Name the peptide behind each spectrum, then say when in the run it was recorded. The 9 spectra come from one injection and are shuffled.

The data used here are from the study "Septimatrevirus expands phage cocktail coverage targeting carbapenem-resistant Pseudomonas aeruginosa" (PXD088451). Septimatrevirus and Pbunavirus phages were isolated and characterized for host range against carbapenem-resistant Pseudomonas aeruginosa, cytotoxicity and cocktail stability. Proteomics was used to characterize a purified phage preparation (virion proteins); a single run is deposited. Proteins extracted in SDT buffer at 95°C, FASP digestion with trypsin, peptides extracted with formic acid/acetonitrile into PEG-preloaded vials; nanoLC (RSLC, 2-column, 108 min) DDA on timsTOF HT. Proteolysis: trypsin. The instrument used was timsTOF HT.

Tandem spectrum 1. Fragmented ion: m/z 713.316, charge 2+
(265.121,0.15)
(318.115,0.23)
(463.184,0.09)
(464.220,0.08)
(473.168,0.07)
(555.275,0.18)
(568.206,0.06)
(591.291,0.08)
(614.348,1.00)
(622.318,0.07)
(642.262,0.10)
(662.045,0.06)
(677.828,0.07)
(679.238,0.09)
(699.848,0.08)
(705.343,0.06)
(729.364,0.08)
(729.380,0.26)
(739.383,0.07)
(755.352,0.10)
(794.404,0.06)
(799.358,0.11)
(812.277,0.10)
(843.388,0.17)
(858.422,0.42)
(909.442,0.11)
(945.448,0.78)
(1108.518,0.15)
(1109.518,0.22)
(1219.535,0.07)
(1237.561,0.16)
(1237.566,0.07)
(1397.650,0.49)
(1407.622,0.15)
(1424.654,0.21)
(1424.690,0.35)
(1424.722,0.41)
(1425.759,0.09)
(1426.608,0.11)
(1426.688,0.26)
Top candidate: GMEYSEDPEQIK, 0.99
Fragment annotation:
* 614.35 = y5
* 945.45 = y8
* 858.42 = y7
* 729.38 = y6
* 318.12 = b3
* 1237.56 = y10
* 1108.52 = y9
* 812.28 = b7
* 679.24 = b6-H2O
* 464.22 = y8-H2O^2
* 1219.54 = y10-H2O
* 568.21 = b5
Eluted at 44.4 min

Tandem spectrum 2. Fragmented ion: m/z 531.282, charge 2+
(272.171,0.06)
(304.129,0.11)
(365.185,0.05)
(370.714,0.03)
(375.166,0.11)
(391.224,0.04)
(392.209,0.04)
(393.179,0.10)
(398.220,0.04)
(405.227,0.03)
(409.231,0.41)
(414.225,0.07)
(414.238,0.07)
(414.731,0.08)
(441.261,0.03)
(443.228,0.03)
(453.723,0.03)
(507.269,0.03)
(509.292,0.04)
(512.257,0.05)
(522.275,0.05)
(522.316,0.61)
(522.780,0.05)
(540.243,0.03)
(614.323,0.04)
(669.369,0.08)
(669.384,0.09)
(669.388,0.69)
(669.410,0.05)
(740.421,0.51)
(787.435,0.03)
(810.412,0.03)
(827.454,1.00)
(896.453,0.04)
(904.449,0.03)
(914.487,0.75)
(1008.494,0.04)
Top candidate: FSSAFLHPR, 0.99
Fragment annotation:
* 827.45 = y7
* 914.49 = y8
* 522.32 = y4
* 740.42 = y6
* 409.23 = y3
* 375.17 = b4-H2O
* 304.13 = b3-H2O
* 393.18 = b4
* 669.38 = y5
* 414.23 = y7^2
* 272.17 = y2
* 365.19 = a4
* 522.78 = p-H2O^2+i
* 522.28 = p-H2O^2
* 392.21 = y3-NH3
* 391.22 = y3-H2O
* 398.22 = int FLH
* 405.23 = y7-H2O^2
* 370.71 = y6^2
* 540.24 = b5
Eluted at 49.4 min

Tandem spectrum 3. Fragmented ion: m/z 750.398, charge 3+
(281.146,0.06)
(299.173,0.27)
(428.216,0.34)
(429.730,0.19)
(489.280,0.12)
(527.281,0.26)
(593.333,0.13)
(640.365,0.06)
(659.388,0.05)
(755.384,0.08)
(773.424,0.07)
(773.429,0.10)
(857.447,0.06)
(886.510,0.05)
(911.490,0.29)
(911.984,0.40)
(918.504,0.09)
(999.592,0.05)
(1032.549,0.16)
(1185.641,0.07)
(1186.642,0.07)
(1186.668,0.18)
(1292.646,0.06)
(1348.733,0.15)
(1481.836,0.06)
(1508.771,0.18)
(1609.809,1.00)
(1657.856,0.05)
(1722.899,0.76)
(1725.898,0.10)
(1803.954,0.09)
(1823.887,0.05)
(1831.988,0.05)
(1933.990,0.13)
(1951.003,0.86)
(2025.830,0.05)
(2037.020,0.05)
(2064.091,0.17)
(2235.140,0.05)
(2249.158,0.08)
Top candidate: NALEVLTC[Carbamidomethyl]YPGLHAVWLHR, 0.99
Fragment annotation:
* 1609.81 = y13
* 1951.00 = y16
* 1722.90 = y14
* 911.98 = y15^2+i
* 428.22 = b4
* 911.49 = y15^2
* 299.17 = b3
* 527.28 = b5
* 1508.77 = y12
* 2064.09 = y17
* 1032.55 = y17^2
* 1348.73 = y11
* 1933.99 = y16-NH3
* 593.33 = y10^2
* 918.50 = y7
* 1803.95 = y15-H2O
* 2249.16 = p
* 640.37 = b6
Eluted at 83.8 min

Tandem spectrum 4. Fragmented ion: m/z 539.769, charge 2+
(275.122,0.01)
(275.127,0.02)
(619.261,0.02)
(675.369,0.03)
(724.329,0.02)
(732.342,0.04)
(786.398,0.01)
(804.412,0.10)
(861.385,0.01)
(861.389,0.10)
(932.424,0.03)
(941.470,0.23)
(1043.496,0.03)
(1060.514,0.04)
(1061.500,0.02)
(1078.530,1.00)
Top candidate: HHETNLEAK, 0.99
Fragment annotation:
* 1078.53 = p
* 941.47 = y8
* 804.41 = y7
* 732.34 = b6
* 675.37 = y6
* 932.42 = b8
* 619.26 = b5
* 275.13 = b2
* 861.39 = b7
* 786.40 = y7-H2O
Eluted at 18.3 min

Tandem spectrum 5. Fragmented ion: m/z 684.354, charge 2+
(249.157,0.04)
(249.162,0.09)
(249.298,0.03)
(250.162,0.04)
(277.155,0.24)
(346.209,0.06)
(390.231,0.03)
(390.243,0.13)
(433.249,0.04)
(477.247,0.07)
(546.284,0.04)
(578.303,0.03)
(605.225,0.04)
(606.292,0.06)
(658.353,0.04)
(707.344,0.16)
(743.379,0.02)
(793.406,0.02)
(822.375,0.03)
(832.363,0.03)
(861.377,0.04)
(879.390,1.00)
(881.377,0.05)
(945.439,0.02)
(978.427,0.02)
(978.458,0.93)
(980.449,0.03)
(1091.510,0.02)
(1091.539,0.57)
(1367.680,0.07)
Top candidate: YLIVGDTEMAQK, 0.99
Fragment annotation:
* 879.39 = y8
* 978.46 = y9
* 1091.54 = y10
* 277.16 = b2
* 707.34 = y6
* 390.24 = b3
* 249.16 = a2
* 477.25 = y4
* 606.29 = y5
* 346.21 = y3
* 546.28 = y10^2
* 861.38 = y8-H2O
* 822.38 = y7
Eluted at 56.6 min

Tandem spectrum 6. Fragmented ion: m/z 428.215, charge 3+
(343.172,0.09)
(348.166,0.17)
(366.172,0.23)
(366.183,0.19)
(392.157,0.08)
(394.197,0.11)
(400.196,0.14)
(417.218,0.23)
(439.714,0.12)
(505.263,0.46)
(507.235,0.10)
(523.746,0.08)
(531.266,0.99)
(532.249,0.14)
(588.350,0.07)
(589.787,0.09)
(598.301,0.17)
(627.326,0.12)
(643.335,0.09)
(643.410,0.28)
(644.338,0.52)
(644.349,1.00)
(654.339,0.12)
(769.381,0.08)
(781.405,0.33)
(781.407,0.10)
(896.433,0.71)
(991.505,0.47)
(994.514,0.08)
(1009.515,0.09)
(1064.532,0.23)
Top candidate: SWIDHLNGNAR, 0.99
Fragment annotation:
* 644.35 = y6
* 531.27 = y5
* 896.43 = y8
* 991.51 = y9-H2O
* 505.26 = y9^2
* 417.22 = y4
* 598.30 = y10^2
* 400.20 = y4-NH3
* 627.33 = y6-NH3
* 439.71 = y8-H2O^2
* 781.41 = y7
* 343.17 = y3-NH3
* 1009.52 = y9
* 589.79 = y10-NH3^2
Eluted at 50.6 min

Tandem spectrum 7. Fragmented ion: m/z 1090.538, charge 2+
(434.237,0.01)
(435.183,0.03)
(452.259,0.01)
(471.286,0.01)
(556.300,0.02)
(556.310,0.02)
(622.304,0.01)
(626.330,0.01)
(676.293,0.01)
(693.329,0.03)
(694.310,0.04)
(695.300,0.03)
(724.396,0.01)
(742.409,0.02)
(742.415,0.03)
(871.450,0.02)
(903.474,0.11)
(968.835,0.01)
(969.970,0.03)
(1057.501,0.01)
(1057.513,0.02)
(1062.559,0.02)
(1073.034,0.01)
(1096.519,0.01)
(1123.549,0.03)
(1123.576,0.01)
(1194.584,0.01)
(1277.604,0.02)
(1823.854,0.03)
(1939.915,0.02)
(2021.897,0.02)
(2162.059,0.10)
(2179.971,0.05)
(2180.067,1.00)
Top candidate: QIINSSVEDAGYPIAGMTSAR, 0.99
Fragment annotation:
* 2180.07 = p
* 903.47 = y9
* 969.97 = y19^2
* 693.33 = y7
* 1123.55 = y11
* 1057.51 = b10
* 1277.60 = b12
* 742.41 = b7
* 556.31 = b5
* 871.45 = b8
* 724.40 = b7-H2O
* 1194.58 = y12
* 1096.52 = b11-H2O
* 622.30 = y6
* 434.24 = y4
* 452.26 = b4-NH3
Eluted at 68.4 min

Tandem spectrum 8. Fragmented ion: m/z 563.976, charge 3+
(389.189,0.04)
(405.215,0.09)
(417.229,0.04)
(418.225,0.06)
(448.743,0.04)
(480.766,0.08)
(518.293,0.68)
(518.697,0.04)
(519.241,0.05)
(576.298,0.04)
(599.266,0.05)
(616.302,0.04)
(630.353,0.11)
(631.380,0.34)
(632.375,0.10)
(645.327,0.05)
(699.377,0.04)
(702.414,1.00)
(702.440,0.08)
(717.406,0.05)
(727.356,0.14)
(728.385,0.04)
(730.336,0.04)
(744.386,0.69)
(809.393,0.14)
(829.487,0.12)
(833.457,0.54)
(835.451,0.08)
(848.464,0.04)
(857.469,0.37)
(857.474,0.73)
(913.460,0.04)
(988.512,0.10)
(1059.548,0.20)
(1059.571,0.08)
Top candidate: KLSVSDNIMAILETR, 0.90
Fragment annotation:
* 702.41 = y6
* 857.47 = b8
* 744.39 = b7
* 518.29 = y4
* 833.46 = y7
* 631.38 = y5
* 1059.55 = b10
* 727.36 = b7-NH3
* 630.35 = b6
* 988.51 = b9
* 405.22 = y3
* 417.23 = y7^2
* 699.38 = b13-NH3^2
Eluted at 84.8 min

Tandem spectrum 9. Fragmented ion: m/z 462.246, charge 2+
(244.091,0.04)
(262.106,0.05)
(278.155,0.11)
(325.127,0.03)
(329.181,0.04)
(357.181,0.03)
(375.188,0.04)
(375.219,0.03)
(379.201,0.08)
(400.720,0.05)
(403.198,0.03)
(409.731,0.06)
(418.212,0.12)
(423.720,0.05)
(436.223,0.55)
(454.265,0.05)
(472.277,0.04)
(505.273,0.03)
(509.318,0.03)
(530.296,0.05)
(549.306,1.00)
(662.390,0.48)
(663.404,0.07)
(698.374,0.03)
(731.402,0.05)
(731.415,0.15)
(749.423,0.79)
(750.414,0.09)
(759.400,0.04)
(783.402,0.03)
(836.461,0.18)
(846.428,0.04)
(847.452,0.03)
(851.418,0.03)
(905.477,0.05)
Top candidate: SSSLLGTMK, 0.99
Fragment annotation:
* 549.31 = y5
* 749.42 = y7
* 436.22 = y4
* 662.39 = y6
* 836.46 = y8
* 731.42 = y7-H2O
* 418.21 = y4-H2O
* 278.16 = y2
* 379.20 = y3
* 409.73 = y8-H2O^2
* 262.11 = b3
* 375.19 = b4
* 244.09 = b3-H2O
* 375.22 = y7^2
* 357.18 = b4-H2O
Eluted at 47.8 min